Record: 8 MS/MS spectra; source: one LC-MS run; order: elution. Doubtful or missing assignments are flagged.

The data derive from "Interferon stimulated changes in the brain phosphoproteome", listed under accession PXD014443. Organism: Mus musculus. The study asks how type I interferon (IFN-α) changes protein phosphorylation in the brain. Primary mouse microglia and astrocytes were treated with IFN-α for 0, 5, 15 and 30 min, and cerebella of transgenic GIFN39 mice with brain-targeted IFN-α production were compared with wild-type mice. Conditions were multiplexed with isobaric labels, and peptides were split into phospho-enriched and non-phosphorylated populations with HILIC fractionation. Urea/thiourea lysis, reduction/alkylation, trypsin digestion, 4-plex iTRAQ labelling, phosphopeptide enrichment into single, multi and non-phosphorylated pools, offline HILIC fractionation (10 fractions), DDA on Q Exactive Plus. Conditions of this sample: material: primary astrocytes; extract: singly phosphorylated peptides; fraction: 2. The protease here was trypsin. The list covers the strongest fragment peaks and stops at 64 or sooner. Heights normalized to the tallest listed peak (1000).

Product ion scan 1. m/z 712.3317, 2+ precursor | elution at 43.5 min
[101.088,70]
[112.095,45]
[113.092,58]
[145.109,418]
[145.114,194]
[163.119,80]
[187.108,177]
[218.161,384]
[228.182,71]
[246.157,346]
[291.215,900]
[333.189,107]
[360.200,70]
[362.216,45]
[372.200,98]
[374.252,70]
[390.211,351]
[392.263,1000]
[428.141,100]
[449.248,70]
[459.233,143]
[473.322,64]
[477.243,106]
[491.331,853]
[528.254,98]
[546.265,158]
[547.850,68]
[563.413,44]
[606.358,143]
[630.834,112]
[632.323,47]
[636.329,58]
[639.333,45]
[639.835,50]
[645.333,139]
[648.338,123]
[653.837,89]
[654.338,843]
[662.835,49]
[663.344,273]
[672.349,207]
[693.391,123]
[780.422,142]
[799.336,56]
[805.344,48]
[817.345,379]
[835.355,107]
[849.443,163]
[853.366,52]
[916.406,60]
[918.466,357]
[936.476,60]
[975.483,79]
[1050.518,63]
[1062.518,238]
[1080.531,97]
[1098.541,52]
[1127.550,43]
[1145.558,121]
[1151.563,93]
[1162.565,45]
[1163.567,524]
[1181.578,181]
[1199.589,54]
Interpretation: [iTRAQ4plex]-TSGSS[Phospho]SSDVTK[iTRAQ4plex] (high)
Matched peaks: 392.263 = y2; 291.215 = y1; 491.331 = y3; 145.109 = cleaved tag; 218.161 = a1; 390.211 = b3; 246.157 = b1; 663.344 = p-H3PO4++; 849.443 = y7-H3PO4; 546.265 = b5-H3PO4; 606.358 = y4; 459.233 = b4-H2O; 780.422 = y6; 693.391 = y5; 333.189 = b2; 835.355 = b8-H3PO4; 477.243 = b4; 372.200 = b3-H2O; 1080.531 = y10-H3PO4; 449.248 = a4; 374.252 = y2-H2O; 473.322 = y3-H2O; 936.476 = y8-H3PO4; 362.216 = a3

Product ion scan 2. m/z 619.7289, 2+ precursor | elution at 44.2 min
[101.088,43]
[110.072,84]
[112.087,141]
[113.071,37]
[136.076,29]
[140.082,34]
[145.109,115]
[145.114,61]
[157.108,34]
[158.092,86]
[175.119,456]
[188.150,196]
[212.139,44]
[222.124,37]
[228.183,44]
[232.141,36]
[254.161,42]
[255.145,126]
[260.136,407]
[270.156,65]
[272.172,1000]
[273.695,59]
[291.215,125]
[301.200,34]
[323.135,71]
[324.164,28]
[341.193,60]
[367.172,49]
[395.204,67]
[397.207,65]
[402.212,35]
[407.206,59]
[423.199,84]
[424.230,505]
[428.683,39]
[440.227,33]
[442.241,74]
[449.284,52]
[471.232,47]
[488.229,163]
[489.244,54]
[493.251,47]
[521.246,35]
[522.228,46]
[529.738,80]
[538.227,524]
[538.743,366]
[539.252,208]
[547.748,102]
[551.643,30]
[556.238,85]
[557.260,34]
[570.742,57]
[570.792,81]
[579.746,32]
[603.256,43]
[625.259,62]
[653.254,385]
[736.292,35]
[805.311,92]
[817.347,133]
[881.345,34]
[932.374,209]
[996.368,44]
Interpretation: [iTRAQ4plex]-DYDDM[Oxidation]S[Phospho]PR (very high)
Matched peaks: 272.172 = y2; 538.227 = b3; 175.119 = y1; 260.136 = b1; 653.254 = b4; 488.229 = y4-H3PO4; 112.087 = R-NH3 immonium; 255.145 = y2-NH3; 145.109 = cleaved tag; 158.092 = y1-NH3; 423.199 = b2; 395.204 = a2; 625.259 = a4; 341.193 = y3-H3PO4; 570.742 = p-H3PO4++; 603.256 = y5-H3PO4; 254.161 = y2-H2O; 232.141 = a1; 736.292 = b5-CH4SO; 157.108 = y1-H2O; 881.345 = y7-H3PO4; 136.076 = Y immonium

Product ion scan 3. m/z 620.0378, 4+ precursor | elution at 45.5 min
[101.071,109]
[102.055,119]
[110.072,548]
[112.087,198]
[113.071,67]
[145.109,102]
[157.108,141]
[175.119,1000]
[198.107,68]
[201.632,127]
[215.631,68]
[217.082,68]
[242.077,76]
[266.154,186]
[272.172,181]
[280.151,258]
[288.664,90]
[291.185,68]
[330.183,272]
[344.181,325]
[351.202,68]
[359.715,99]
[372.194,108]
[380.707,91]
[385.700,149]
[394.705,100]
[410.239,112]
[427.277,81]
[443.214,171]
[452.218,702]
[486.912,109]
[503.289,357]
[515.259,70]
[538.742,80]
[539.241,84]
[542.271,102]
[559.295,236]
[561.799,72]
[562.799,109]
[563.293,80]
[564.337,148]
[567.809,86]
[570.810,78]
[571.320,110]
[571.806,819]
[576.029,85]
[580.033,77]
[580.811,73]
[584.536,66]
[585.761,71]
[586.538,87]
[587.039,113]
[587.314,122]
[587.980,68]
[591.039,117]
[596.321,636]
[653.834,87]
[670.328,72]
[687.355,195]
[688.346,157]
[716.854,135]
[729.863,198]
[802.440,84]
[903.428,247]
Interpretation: [iTRAQ4plex]-REEQTDTS[Phospho]DGESVTHHIRR (moderate); [iTRAQ4plex]-REEQTDT[Phospho]SDGESVTHHIRR (very low)
Matched peaks for the leading candidate: 175.119 = y1; 452.218 = b6++; 596.321 = y10++; 110.072 = H immonium; 503.289 = y8++; 344.181 = b4++; 280.151 = b3++; 903.428 = b6; 559.295 = b3; 112.087 = R-NH3 immonium; 687.355 = b4; 443.214 = b6-H2O++; 688.346 = y12-H3PO4++; 385.700 = b5-H2O++; 564.337 = y4-NH3; 157.108 = y1-H2O; 587.314 = y10-H2O++; 102.055 = E immonium; 410.239 = y6++; 101.071 = Q immonium; 542.271 = b3-NH3; 145.109 = cleaved tag; 394.705 = b5++; 359.715 = y5++; 653.834 = y11++; 567.809 = y9++; 802.440 = y6-NH3; 427.277 = y3-NH3; 670.328 = b4-NH3; 217.082 = TD internal; 215.631 = b2++; 351.202 = y5-NH3++; 291.185 = y4++

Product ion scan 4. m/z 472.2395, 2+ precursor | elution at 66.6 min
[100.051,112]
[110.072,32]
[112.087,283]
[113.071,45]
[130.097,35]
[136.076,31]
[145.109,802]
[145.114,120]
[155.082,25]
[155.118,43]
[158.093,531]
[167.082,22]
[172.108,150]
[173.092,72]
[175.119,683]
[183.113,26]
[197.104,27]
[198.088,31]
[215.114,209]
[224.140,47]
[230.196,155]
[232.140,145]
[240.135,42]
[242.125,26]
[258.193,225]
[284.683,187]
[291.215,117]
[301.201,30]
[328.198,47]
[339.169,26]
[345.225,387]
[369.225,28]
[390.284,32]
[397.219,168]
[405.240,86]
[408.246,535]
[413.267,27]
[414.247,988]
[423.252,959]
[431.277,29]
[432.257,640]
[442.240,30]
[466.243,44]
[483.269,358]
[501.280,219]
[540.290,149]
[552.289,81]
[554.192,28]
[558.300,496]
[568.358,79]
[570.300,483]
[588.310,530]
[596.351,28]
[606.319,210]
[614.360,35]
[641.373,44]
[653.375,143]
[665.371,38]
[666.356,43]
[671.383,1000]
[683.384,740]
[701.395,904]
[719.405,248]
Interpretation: [iTRAQ4plex]-LSS[Phospho]SLGR (low); [iTRAQ4plex]-ISS[Phospho]SLGR (very low); [iTRAQ4plex]-LS[Phospho]SSLGR (very low); [iTRAQ4plex]-LSS[Phospho]SGLR (very low)
Matched peaks for the leading candidate: 671.383 = b6-H3PO4; 414.247 = b3-H3PO4; 423.252 = p-H3PO4++; 145.109 = cleaved tag; 175.119 = y1; 432.257 = y4; 158.093 = y1-NH3; 588.310 = y6-H3PO4; 345.225 = b2; 112.087 = R-NH3 immonium; 258.193 = b1; 501.280 = b4-H3PO4; 215.114 = y2-NH3; 230.196 = a1; 232.140 = y2; 328.198 = y3-NH3; 614.360 = b5-H3PO4

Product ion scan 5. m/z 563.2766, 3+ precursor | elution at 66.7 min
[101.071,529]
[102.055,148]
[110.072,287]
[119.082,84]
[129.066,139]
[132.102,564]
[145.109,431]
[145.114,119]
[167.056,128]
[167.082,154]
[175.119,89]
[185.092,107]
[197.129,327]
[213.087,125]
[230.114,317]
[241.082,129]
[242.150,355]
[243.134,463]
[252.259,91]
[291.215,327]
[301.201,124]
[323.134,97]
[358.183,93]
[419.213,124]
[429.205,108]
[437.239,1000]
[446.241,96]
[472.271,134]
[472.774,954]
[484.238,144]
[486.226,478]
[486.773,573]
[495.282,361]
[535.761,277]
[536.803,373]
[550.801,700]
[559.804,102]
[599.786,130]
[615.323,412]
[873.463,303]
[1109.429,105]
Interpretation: [iTRAQ4plex]-S[Phospho]GSK[iTRAQ4plex]ENVQETQI (low); [iTRAQ4plex]-SGS[Phospho]K[iTRAQ4plex]ENVQETQI (low)
Matched peaks for the leading candidate: 437.239 = b6-H3PO4++; 550.801 = b8-H3PO4++; 486.773 = b7-H3PO4++; 132.102 = y1; 101.071 = Q immonium; 486.226 = b6++; 243.134 = y2-NH3; 145.109 = cleaved tag; 615.323 = b9-H3PO4++; 242.150 = y2-H2O; 230.114 = TQ internal; 873.463 = b6-H3PO4; 535.761 = b7++; 102.055 = E immonium; 599.786 = b8++; 429.205 = b5++; 358.183 = b3-H3PO4

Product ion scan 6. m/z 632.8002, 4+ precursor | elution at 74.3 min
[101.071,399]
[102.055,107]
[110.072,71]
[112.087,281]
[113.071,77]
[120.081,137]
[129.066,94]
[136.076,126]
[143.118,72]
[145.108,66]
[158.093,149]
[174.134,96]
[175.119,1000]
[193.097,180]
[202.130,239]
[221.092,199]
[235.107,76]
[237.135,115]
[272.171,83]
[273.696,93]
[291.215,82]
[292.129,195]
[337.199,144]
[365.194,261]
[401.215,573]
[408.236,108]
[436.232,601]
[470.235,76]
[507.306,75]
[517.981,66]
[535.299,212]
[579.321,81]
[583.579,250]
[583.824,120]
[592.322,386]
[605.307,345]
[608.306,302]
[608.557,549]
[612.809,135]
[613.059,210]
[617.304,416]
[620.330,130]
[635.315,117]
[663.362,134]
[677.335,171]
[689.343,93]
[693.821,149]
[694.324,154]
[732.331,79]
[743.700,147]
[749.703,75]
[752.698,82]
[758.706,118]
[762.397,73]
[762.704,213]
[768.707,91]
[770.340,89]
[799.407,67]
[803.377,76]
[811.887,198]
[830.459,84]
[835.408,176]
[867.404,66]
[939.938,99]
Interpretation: [iTRAQ4plex]-GYAVGAQPRPSANREDFS[Phospho]PER (very high)
Matched peaks: 175.119 = y1; 436.232 = b3; 401.215 = y3; 608.557 = p-H3PO4++++ isotope; 617.304 = y5-H3PO4; 101.071 = Q immonium; 592.322 = b5; 605.307 = b16+++; 608.306 = p-H3PO4++++; 112.087 = R-NH3 immonium; 365.194 = b2; 202.130 = b1; 535.299 = b4; 694.324 = y12-H3PO4++ isotope; 693.821 = y12-H3PO4++; 158.093 = y1-NH3; 337.199 = a2; 120.081 = F immonium; 663.362 = b6; 136.076 = Y immonium; 408.236 = a3; 102.055 = E immonium; 174.134 = a1; 129.066 = GA internal; 732.331 = y6-H3PO4; 235.107 = YA internal; 470.235 = y4-H3PO4; 507.306 = a4; 145.108 = cleaved tag

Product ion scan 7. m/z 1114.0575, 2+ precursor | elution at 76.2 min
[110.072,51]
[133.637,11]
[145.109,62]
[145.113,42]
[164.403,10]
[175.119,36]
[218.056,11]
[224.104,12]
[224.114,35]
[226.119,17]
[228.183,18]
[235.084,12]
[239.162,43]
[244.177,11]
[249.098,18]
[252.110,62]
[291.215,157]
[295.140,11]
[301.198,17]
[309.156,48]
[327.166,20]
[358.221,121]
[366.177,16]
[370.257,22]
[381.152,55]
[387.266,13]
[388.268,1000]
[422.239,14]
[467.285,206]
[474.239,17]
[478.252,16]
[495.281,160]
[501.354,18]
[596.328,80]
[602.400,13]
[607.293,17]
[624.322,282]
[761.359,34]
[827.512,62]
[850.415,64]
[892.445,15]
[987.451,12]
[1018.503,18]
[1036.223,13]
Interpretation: [iTRAQ4plex]-VNHEPEPASGAS[Phospho]PGATIPK[iTRAQ4plex] (moderate); [iTRAQ4plex]-VNHEPEPAS[Phospho]GASPGATIPK[iTRAQ4plex] (very low)
Matched peaks for the leading candidate: 388.268 = y2; 624.322 = b4; 467.285 = a3; 495.281 = b3; 291.215 = y1; 358.221 = b2; 596.328 = a4; 850.415 = b6; 145.109 = cleaved tag; 827.512 = y7; 252.110 = NH internal; 381.152 = NHE internal; 110.072 = H immonium; 224.114 = NH-CO internal; 370.257 = y2-H2O; 327.166 = PGAT internal; 501.354 = y3; 1018.503 = b8; 226.119 = PGA internal; 607.293 = b4-NH3; 478.252 = b3-NH3; 602.400 = y4; 244.177 = b1

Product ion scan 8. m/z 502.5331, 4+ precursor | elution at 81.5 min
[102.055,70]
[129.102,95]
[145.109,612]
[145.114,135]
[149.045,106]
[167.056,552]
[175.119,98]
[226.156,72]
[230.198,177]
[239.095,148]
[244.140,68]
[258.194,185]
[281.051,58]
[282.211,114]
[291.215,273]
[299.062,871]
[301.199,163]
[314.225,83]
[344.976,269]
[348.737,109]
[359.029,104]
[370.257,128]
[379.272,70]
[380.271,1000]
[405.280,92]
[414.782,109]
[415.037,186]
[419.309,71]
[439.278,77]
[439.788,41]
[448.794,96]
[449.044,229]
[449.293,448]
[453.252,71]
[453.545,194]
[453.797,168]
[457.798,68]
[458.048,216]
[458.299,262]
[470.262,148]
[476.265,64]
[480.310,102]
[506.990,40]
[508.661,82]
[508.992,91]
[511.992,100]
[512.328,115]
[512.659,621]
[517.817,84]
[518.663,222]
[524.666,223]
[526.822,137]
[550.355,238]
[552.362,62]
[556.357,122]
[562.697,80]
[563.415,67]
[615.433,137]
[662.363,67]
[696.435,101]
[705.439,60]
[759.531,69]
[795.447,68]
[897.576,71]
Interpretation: [iTRAQ4plex]-LPK[iTRAQ4plex]S[Phospho]LSSS[Phospho]PVK[iTRAQ4plex]K[iTRAQ4plex] (high)
Matched peaks: 380.271 = y4++; 145.109 = cleaved tag; 291.215 = y1; 458.299 = y6-H3PO4++; 258.194 = b1; 230.198 = a1; 282.211 = y2++; 414.782 = y5-H3PO4++; 348.737 = b4-H3PO4++; 448.794 = b6-H3PO4++; 405.280 = b5-H3PO4++; 314.225 = b3++; 759.531 = y4; 563.415 = y2